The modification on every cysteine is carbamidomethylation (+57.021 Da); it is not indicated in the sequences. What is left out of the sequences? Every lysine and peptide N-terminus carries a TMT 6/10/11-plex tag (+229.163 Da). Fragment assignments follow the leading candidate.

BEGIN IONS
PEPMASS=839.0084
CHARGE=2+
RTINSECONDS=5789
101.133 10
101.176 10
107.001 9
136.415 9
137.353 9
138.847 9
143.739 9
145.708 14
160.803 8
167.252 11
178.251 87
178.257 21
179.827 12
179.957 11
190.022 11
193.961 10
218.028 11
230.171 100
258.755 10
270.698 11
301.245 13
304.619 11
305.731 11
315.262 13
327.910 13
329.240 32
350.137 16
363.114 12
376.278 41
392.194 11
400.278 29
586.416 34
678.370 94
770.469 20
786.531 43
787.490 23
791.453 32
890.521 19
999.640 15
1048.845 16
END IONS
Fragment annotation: 230.171 is tag ion; 301.245 is a1; 329.240 is b1; 350.137 is int(AYD); 376.278 is y1; 400.278 is b2; 586.416 is y3; 678.370 is b4; 770.469 is y5-17; 787.490 is y5; 791.453 is b5; 890.521 is b6; 999.640 is y7
Putative IDs:
  VAYDIVNSPLK	secure
From protein: Type I phosphodiesterase/nucleotide pyrophosphatase (Dhaf_4910, B8G0G8)
Stretches of unproven order: Y3-D4, N7-S8, P9-L10

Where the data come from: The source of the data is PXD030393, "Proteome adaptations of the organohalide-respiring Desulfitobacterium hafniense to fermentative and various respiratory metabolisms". The analysed material came from Desulfitobacterium hafniense DCB-2. Experimental condition: strain: DCB-2; material: cells; extract: OFF-Gel peptide fraction; fraction: 06. Digest: trypsin. Precursors were fragmented using HCD; instrument: Orbitrap Fusion Lumos.